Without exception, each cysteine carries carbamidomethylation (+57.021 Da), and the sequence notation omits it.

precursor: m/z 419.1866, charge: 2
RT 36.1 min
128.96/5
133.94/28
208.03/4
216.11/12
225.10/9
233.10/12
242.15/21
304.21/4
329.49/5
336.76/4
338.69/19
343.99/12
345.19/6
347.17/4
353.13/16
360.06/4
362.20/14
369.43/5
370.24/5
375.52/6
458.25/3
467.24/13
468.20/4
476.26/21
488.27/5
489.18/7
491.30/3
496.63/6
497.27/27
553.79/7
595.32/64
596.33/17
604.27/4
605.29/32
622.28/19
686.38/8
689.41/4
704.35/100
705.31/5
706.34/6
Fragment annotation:
y(1): 133.94
b(2): 216.11
y(2): 233.10
b(3): 347.17
y(3): 362.20
b(4)-H2O: 458.25
b(4): 476.26
y(4): 491.30
y(5)-H2O: 604.27
b(5): 605.29
y(5): 622.28
b(6)-H2O: 686.38
b(6): 704.35
b(6) M+1: 705.31
Candidate: SKMEEVD
Posterior probability: 0.99
Mods: none | Formula: C33H56N8O15S | Error: +0.1 ppm | Matched intensity: 48% | Backbone bonds with an ion: 5 of 6 | Source protein: Heat shock protein 90 homolog (swo1, P41887) | Neutral mass: 836.359 Da | Stretches of unproven order: S1-K2

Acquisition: The sample analysed here came from Schizosaccharomyces pombe OY26. Experimental condition: strain: oy26; material: whole cell lysate; extract: in-gel digest with GluC. Proteolysis: Glu-C. MS2 spectra: CID, acquired on LTQ Orbitrap Elite. Low-resolution MS/MS; allow 0.5 m/z on fragment masses.